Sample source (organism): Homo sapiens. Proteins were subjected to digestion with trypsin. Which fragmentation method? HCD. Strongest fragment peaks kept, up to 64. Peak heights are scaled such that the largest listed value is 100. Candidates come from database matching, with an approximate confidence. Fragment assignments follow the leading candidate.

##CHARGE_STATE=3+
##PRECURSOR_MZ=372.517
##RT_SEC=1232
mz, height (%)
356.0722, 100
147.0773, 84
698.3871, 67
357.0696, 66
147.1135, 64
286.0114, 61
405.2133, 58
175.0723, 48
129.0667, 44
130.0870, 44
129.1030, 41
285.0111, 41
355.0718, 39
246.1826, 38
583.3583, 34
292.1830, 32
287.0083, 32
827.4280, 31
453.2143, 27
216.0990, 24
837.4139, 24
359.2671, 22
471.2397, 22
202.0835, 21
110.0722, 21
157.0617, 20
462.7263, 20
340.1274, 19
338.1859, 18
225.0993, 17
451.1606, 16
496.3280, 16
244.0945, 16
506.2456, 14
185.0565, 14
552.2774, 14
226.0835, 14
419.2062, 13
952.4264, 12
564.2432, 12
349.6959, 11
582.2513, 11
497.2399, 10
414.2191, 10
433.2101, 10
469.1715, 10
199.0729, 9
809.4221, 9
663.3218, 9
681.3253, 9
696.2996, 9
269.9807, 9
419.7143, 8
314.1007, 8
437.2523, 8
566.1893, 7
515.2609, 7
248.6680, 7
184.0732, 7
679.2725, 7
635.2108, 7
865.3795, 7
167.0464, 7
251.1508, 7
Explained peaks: y1 147.1135; y2 246.1826; y3 359.2671; y4 496.3280; y4++ 248.6680; y5 583.3583; y5++ 292.1830; y6 698.3871; y6++ 349.6959; y7 827.4280; y7++ 414.2191; y8++ 471.2397; b2 175.0723; y1-H2O 129.1030; y1-NH3 130.0870; y7-H2O 809.4221; y7-H2O++ 405.2133; y8-NH3++ 462.7263; y9-NH3++ 506.2456; b2-H2O 157.0617; a2 147.0773; SN-H2O internal 184.0732; SN internal 202.0835; NE-CO internal 216.0990; SH internal 225.0993; NE-H2O internal 226.0835; NE internal 244.0945; HI internal 251.1508; SHI internal 338.1859; DSH internal 340.1274; SHIV internal 437.2523; DSHI internal 453.2143; EDSH internal 469.1715; immonium H 110.0722
Peptide: SSNEDSHIVK
Chance of being right: 99%
Modifications: none
Calculated mass: 1114.5255 Da
Cleavages seen: 8 of 9
Measured neutral mass: 1114.529 Da
Stretches of unproven order: none